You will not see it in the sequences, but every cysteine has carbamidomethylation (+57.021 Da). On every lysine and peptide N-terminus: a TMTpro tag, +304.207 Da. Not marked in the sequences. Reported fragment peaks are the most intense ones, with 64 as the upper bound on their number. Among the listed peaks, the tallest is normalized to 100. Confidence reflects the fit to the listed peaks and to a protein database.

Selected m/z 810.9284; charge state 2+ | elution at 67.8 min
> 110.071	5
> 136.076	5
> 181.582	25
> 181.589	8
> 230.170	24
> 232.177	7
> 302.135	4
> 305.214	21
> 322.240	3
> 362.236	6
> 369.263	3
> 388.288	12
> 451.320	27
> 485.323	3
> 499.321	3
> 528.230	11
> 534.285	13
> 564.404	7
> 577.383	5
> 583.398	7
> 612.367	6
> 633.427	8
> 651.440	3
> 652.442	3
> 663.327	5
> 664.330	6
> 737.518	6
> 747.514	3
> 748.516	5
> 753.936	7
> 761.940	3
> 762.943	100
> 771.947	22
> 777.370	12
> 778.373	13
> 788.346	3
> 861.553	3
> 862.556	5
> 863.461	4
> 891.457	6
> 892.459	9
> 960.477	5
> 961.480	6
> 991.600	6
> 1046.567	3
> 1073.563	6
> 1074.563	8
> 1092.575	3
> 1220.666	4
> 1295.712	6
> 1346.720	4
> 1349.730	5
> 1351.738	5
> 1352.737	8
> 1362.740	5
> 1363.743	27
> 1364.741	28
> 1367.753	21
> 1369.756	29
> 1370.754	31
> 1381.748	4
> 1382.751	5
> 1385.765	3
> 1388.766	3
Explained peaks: 451.320 = y1, 564.404 = y2, 362.236 = b1, 534.285 = b3, 663.327 = b4, 777.370 = b5, 633.427 = y3-98, 761.940 = parent-98^2, 305.214 = whole tag
Interpretation: GGDENIS(+79.97)LK (0.90)
Modifications: phosphorylation on S7
Chemical formula: C54[13C]14H116N13[15N]4O25P
Theoretical neutral mass: 1619.8417 Da
Error: +0.3 ppm
Share of listed intensity explained: 16%
Cleavages seen: 6 of 8
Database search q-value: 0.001
Observed mass: 1619.842 Da

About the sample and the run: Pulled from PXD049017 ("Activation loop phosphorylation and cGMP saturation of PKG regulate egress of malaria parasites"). The sample derives from Plasmodium falciparum 3D7. Conditions of this sample: strain: 3D7; material: schizonts; treatment: compound 2 for 2 h then washout for 15 min; extract: phosphopeptides (SMOAC TiO2 and Fe-NTA), high pH reversed-phase fraction; tmt mix: PKG-GFP control, pkg T695A and pkg T695E lines (rapamycin treated), 3 biological x 2 technical replicates; fraction: 4. The proteins were cleaved with trypsin. Instrument = Orbitrap Eclipse; fragmentation = HCD.